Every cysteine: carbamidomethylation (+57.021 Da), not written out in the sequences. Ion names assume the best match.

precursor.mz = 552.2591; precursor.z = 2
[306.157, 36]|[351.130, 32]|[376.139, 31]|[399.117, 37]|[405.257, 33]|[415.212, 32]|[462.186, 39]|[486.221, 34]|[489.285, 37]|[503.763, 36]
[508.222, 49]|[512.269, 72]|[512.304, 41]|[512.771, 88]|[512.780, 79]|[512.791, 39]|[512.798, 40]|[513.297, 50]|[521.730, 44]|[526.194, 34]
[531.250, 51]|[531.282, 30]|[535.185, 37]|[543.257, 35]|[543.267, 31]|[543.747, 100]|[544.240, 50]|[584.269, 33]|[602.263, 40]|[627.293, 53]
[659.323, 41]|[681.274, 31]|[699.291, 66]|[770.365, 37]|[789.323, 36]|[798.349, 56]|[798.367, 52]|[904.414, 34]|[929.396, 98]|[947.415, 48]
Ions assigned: 543.75 is prec-NH3++; 929.40 is b7; 699.29 is b5; 798.35 is b6; 508.22 is y7-NH3++; 659.32 is y5-NH3; 770.37 is a6; 306.16 is y2; 543.26 is prec-H2O++; 584.27 is b4; 681.27 is b5-H2O
Proposed peptide: ALY[Phospho]RDVMR
How sure: 98%
Molecular formula: C44H75N14O15PS | Theoretical neutral mass: 1102.4995 Da | Precursor error: +3.8 ppm | Explained intensity: 32% | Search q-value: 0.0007 | Measured neutral mass: 1102.504 Da

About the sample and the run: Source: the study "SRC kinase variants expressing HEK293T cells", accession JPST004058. The sample was obtained from Homo sapiens. Experimental condition: strain: HEK293T; material: cell lysate; extract: TiO2 phosphopeptide enrichment. Cleaved with trypsin.